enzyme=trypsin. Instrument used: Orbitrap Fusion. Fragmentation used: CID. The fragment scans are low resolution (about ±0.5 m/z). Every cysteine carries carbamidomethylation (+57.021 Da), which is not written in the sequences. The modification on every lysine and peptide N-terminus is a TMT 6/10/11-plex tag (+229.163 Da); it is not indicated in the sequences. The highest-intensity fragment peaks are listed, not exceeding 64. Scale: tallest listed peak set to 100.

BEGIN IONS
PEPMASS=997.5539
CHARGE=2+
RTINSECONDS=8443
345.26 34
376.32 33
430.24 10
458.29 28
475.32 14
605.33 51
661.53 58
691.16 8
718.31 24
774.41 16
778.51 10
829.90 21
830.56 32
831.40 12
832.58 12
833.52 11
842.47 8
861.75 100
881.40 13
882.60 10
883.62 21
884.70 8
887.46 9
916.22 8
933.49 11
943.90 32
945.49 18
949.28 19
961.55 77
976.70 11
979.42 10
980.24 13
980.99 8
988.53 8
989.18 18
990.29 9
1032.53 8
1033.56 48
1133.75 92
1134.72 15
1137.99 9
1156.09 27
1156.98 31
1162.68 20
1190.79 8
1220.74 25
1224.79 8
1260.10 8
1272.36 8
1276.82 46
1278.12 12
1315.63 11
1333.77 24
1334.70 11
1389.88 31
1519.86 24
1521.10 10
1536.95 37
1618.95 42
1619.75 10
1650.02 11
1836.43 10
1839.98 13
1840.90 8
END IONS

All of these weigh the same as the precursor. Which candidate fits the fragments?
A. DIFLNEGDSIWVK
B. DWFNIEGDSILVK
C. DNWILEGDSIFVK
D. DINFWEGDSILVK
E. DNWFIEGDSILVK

Answer A: DIFLNEGDSIWVK. How many b and y ions match? 23 for A, 6 for B, 7 for C, 8 for D and 6 for E.

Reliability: confident, 99%
Interpreted peaks: 376.32 y1+ +K, 475.32 y2+ +V, 661.53 y3+ +W, 861.75 y5+ +SI, 976.70 y6+ +D, 1033.56 y7+ +G, 1162.68 y8+ +E, 1276.82 y9+ +N, 1389.88 y10+ +L, 1536.95 y11+ +F, 1650.02 y12+ +I, 345.26 b1+ +D, 458.29 b2+ +I, 605.33 b3+ +F, 832.58 b5+ +LN, 961.55 b6+ +E, 1133.75 b8+ +GD, 1220.74 b9+ +S, 1333.77 b10+ +I, 1519.86 b11+ +W, 1618.95 b12+ +V, 430.24 a2+, 988.53 precursor-H2O++, 1134.72 b8+ M+1, 1334.70 b10+ M+1